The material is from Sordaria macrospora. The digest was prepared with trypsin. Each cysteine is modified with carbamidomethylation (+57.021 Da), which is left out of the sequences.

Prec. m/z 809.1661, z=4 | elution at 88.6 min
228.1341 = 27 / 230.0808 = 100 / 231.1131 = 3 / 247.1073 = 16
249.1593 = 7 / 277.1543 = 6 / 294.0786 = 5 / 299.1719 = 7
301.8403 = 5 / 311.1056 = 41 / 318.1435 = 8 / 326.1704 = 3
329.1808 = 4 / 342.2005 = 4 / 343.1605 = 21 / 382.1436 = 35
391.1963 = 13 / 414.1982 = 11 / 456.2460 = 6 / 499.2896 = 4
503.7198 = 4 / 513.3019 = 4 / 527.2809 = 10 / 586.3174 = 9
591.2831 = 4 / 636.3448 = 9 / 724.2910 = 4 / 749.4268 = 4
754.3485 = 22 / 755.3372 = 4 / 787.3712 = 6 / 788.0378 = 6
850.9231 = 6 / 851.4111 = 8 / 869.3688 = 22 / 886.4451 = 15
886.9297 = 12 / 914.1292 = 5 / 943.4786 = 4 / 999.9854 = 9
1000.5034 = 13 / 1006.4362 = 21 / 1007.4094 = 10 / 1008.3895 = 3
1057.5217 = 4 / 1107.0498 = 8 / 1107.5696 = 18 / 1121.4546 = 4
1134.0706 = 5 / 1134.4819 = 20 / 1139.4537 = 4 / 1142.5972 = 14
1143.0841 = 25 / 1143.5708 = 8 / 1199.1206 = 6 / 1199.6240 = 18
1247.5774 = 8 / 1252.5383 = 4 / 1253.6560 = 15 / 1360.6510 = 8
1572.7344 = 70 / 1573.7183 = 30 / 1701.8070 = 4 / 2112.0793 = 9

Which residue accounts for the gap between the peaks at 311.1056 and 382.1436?
Between the peaks lies a gap of 71.0380, matching alanine (A), for which the residue mass is 71.0371.

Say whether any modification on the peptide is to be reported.
Yes, the peptide bears oxidation on M2.

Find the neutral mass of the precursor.
Result 3232.635 Da; calc: (m/z − 1.00728) × 4.

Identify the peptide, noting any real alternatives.
YM[+15.9949]ALNDLLATLNIAKPDLLQHDYNTSNR
Chance of being right: 99%
Competing matches: none close

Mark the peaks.
b2-CH4SO 247.1073, int(ALN) 299.1719, b2 311.1056, b3-CH4SO 318.1435, int(PDL) 326.1704, int(TLN) 329.1808, int(DLL) 342.2005, int(LND) 343.1605, b3 382.1436, int(ALND) 414.1982, int(LNDL) 456.2460, y8++ 503.7198, y5 591.2831, b6 724.2910, y6 754.3485, y14++ 850.9231, y7 869.3688, y15++ 886.4451, y17++ 999.9854, y8 1006.4362, y19++ 1107.0498, y20-NH3++ 1134.0706, y9 1134.4819, y20++ 1142.5972, y21++ 1199.1206, y10 1247.5774, y11 1360.6510, y13 1572.7344, y18 2112.0793